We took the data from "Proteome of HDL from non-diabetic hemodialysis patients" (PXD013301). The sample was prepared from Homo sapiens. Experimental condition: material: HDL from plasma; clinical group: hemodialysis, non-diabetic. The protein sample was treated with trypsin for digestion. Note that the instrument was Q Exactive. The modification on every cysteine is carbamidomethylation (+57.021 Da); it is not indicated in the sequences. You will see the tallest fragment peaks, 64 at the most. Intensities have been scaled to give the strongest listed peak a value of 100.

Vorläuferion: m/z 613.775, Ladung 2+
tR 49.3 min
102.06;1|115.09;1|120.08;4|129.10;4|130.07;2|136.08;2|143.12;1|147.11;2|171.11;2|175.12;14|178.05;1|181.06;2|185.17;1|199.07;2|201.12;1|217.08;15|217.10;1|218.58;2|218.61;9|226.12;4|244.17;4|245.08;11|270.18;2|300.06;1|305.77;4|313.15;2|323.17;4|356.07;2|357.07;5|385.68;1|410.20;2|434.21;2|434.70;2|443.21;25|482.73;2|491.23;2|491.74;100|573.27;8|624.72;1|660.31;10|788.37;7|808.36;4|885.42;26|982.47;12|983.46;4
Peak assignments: 175.12 is y1 +R, 573.27 is y4 +PWD, 660.31 is y5 +S, 788.37 is y6 +Q, 885.42 is y7 +P, 443.21 is y7(2+), 982.47 is y8 +P, 491.74 is y8(2+), 245.08 is b2 +DE, 385.68 is y6-H2O(2+), 434.21 is y7-H2O(2+), 434.70 is y7-NH3(2+), 482.73 is y8-H2O(2+), 217.08 is a2, 226.12 is int PQ, 313.15 is int PQS, 323.17 is int PPQ, 410.20 is int PPQS, 102.06 is imm(E)
Candidate: DEPPQSPWDR
Reliability: 99%
Explained intensity: 78% | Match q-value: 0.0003 | Protein match: Apolipoprotein A-I (APOA1, P02647) | Residues: 25-34 | Species: Homo sapiens | Observed mass: 1225.535 Da